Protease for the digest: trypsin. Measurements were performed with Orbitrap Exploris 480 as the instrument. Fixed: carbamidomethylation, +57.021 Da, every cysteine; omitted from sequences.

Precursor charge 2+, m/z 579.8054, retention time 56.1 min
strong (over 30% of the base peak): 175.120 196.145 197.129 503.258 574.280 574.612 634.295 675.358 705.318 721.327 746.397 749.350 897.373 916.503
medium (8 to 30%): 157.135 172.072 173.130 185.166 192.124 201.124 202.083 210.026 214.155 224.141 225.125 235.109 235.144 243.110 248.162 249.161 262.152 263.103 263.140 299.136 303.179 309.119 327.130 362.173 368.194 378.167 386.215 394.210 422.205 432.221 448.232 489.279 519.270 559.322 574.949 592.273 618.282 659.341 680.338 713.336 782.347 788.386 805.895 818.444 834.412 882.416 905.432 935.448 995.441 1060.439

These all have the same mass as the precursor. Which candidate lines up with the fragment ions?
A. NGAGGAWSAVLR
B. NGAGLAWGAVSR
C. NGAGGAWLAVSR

B. The matched b and y ions number 4 for A, 8 for B and 5 for C.

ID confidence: confident, 99%
Ions assigned:
175.120  y(1)
262.152  y(2)
489.279  y(5)
675.358  y(6)
746.397  y(7)
916.503  y(9)
172.072  b(2)
243.110  b(3)